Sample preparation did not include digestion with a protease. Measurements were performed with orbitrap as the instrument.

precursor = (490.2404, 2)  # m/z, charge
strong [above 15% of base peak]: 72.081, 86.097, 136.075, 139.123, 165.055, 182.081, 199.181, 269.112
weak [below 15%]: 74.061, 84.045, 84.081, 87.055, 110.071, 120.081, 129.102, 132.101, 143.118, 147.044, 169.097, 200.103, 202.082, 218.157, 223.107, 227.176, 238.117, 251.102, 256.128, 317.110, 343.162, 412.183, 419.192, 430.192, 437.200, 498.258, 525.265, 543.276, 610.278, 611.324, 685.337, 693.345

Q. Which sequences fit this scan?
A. ILDNSPASY [very strong]

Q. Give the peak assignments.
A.
imm L/I 86.097
imm N 87.055
imm Y 136.075
int. PA 169.097
y1 182.081
a2 199.181
int. NS 202.082
b2 227.176
int. SPA-18 238.117
y2-18 251.102
int. SPA 256.128
y2 269.112
int. DNS 317.110
int. LDN 343.162
y4-18 419.192
int. LDNS 430.192
y4 437.200
b5-18 525.265
b5 543.276

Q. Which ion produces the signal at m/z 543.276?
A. Peak at m/z 543.276, assigned b5: the first 5 residues (ILDNS), charge 1+.

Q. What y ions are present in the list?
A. y1, y2 and y4.

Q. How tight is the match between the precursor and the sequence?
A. The deviation from the calculated m/z of 490.2402 is +0.4 ppm.

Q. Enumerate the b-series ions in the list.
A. b2 and b5.